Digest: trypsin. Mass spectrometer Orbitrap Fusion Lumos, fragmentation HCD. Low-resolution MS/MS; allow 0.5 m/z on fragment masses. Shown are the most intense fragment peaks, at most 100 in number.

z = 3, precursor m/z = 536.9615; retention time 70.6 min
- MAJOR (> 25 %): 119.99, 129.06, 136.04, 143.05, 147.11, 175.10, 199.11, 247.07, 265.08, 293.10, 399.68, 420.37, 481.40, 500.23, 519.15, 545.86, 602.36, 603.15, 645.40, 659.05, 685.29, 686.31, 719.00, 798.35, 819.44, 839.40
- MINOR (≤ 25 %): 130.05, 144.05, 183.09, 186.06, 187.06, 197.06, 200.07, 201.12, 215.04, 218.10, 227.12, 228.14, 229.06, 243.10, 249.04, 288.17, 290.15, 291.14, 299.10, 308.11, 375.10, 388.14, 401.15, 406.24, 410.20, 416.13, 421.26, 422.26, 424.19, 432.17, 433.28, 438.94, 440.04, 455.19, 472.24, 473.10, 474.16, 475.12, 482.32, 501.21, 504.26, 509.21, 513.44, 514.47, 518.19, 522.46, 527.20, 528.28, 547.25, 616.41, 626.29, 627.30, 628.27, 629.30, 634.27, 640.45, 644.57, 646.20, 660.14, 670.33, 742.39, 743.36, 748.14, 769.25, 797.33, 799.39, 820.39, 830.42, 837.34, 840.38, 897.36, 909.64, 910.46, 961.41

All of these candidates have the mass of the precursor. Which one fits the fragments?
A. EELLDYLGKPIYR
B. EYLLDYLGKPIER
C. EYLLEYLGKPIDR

Answer: C

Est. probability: 99%
Ions assigned: y_1 at 175.10, y_2 at 290.15, y_4 at 500.23, y_5 at 628.27, y_6 at 685.29, y_7 at 798.35, y_7^2 at 399.68, y_8 at 961.41, y_8^2 at 481.40, y_9^2 at 545.86, y_10^2 at 602.36, y_11^2 at 659.05, b_2 at 293.10, b_4 at 519.15, b_3-H2O at 388.14, a_2 at 265.08, b_6^2 or b_3 at 406.24, immonium Y at 136.04, y_6+i at 686.31, y_7+i at 799.39